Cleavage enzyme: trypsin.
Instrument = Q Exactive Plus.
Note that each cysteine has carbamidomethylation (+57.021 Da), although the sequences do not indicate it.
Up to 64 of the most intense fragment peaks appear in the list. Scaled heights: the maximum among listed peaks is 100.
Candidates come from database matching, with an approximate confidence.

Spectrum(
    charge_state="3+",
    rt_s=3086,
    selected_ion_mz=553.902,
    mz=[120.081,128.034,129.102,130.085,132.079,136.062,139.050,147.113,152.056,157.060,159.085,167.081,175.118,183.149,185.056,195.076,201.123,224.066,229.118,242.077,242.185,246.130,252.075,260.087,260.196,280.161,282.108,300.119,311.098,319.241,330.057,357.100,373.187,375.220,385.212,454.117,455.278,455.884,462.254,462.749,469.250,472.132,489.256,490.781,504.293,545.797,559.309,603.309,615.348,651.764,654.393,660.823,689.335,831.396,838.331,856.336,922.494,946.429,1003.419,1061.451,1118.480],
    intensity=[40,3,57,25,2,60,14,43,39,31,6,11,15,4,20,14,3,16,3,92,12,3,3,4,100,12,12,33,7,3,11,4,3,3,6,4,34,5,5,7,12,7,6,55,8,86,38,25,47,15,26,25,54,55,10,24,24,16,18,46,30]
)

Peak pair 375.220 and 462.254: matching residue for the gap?
It works out to 87.034, which fits serine (S) (residue mass 87.032).

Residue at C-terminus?
Lysine, written K.

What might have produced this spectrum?
S(ph)DGDDLRDFPSDLK, probability 99%

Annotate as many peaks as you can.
{"Imm-F": 120.08, "y1-H2O": 129.10, "y1-NH3": 130.09, "y1": 147.11, "b2-H3PO4": 185.06, "int(DL-CO)": 201.12, "int(DL)": 229.12, "b3-H3PO4": 242.08, "y2-H2O": 242.19, "y2": 260.20, "y5++": 280.16, "int(PSD-H2O)": 282.11, "int(PSD)": 300.12, "b4-H3PO4": 357.10, "y3": 375.22, "y4": 462.25, "b5-H3PO4": 472.13, "y8++": 489.26, "y9++": 545.80, "y5": 559.31, "y10++": 603.31, "b12-H3PO4++": 651.76, "y11++": 660.82, "y12++": 689.34, "b8-H3PO4": 856.34, "b9-H3PO4": 1003.42}